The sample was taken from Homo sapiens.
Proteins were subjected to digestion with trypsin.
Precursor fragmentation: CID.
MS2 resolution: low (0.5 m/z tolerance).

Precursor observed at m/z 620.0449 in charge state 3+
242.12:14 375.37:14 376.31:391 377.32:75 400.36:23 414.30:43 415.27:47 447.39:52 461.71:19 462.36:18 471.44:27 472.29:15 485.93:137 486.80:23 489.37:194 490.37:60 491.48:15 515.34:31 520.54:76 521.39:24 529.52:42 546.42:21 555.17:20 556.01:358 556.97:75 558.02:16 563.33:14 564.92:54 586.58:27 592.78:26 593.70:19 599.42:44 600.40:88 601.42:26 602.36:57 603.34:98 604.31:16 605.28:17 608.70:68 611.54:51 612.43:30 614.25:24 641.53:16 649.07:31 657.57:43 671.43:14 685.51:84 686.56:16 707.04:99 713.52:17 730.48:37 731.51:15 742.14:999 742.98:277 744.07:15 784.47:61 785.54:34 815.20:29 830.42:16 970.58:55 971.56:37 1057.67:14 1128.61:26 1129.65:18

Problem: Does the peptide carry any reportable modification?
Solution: Yes, the peptide has a TMT 6/10/11-plex tag on the N-terminus and a TMT 6/10/11-plex tag on K12.

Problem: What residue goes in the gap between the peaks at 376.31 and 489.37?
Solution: A residue mass of 113.08, that of leucine or isoleucine (L/I), matches the observed gap of 113.06.

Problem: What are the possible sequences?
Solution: [TMT6plex]-EALQLWSALQLK[TMT6plex] (confidence 99%)

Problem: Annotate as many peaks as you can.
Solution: y_1 376.31 | y_2 489.37 | y_4 730.48 | b_5 784.47 | b_6 970.58 | b_6 2+ 485.93 | b_8 1128.61 | b_8 2+ 564.92 | b_10 2+ 685.51 | b_11 2+ 742.14 | y_2-H2O 471.44 | y_3-H2O 599.42 | y_3-NH3 600.40 | b_8-H2O 2+ 556.01 | a_3 515.34 | precursor-H2O 3+ 614.25 | y_1 iso1 377.32 | y_2 iso1 490.37 | y_3-NH3 iso1 601.42 | y_4 iso1 731.51 | b_5 iso1 785.54 | b_6 iso1 971.56 | b_8 iso1 1129.65